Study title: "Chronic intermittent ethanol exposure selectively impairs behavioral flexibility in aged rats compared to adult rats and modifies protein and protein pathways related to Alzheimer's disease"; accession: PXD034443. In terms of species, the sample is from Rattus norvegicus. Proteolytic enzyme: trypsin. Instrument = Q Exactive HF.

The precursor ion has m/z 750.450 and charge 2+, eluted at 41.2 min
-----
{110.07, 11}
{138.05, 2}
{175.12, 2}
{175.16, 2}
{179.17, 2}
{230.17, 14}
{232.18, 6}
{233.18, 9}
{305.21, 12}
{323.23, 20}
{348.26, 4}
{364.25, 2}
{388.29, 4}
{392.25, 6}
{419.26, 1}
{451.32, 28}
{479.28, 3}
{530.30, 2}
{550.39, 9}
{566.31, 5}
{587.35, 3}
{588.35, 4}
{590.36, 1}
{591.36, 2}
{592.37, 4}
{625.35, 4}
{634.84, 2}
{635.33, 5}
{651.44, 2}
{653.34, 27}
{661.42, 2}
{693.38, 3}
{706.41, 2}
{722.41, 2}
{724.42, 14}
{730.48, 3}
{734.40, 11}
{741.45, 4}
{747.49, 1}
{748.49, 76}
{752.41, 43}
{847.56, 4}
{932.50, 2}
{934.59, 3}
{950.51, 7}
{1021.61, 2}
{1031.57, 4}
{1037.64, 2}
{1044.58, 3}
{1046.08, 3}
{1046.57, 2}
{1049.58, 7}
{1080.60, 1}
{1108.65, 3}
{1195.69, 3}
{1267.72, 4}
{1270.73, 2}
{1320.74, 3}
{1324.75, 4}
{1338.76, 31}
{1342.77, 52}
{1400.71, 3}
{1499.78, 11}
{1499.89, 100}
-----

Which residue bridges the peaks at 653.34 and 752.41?
A gap of 99.07 fits valine (V), residue mass 99.07.

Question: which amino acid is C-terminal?
Lysine, K.

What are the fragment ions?
305.21  whole tag
364.25  a1
392.25  b1
451.32  y1
479.28  b2
550.39  y2
566.31  b3
625.35  a4
635.33  b4-H2O
651.44  y3
653.34  b4
724.42  a5
730.48  y4-H2O
734.40  b5-H2O
741.45  precursor-H2O^2
748.49  y4
752.41  b5
847.56  y5
932.50  b7-H2O
934.59  y6
950.51  b7
1031.57  b8-H2O
1049.58  b8
1108.65  y8
1499.89  precursor

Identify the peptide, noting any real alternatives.
(tmtpro)-SSSSVPTVK(tmtpro) (0.99)

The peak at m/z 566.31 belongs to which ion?
The signal at m/z 566.31 corresponds to b3, namely the first 3 residues (SSS), charge 1+.

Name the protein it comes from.
Methylmalonate-semialdehyde/malonate-semialdehyde dehydrogenase [acylating], mitochondrial (Aldh6a1, Q02253), residues 33 to 41.